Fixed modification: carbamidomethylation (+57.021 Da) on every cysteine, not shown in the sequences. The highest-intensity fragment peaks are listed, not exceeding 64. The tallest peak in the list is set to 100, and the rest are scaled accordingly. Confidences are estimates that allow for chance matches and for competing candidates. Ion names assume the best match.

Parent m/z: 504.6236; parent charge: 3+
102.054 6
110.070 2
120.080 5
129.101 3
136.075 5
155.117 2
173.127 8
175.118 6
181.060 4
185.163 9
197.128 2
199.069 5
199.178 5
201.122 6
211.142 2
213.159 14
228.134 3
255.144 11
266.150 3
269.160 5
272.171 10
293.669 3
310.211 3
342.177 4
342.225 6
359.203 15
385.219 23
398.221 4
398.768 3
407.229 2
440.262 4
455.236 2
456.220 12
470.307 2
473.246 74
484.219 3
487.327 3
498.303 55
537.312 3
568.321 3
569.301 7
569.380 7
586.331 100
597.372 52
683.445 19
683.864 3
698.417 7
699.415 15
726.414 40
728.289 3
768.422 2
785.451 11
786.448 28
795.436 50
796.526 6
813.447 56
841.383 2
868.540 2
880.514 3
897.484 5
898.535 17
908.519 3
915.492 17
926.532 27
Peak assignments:
* 586.331 = y5
* 473.246 = y4
* 813.447 = b7
* 498.303 = b4
* 597.372 = b5
* 795.436 = b7-H2O
* 726.414 = b6
* 786.448 = y7
* 926.532 = b8
* 385.219 = b3
* 898.535 = a8
* 915.492 = y8
* 699.415 = y6
* 359.203 = y3
* 213.159 = LV internal
* 456.220 = y4-NH3
* 255.144 = y2-NH3
* 785.451 = a7
* 272.171 = y2
* 185.163 = LV-CO internal
* 173.127 = SI-CO internal
* 698.417 = a6
* 569.301 = y5-NH3
* 569.380 = a5
* 175.118 = y1
* 201.122 = SI internal
* 102.054 = Imm-E
* 897.484 = y8-H2O
* 342.177 = y3-NH3
* 398.221 = b7-H2O²⁺
* 908.519 = b8-H2O
* 568.321 = y5-H2O
* 228.134 = LN internal
* 293.669 = y5²⁺
* 470.307 = a4
* 455.236 = y4-H2O
* 407.229 = b7²⁺
Sequence: RLDLVESILNSPR
Estimated confidence: near certain
Lower-ranked matches: nothing close
Mods: none | Formula: C65H114N20O21 | Theoretical neutral mass: 1510.8467 Da | Bonds covered: 10 of 12 | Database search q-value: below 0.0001 | Protein: Proteasome/cyclosome repeat-containing protein (TGME49_263060, S8F830) | Residues: 208-220

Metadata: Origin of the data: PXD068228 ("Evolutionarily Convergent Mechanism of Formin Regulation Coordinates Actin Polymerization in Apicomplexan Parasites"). The sample is from Toxoplasma gondii ME49. Sample conditions: strain: ME49; extract: in-gel tryptic digest. The proteins had been digested by trypsin. Mass spectrometer: Orbitrap Eclipse.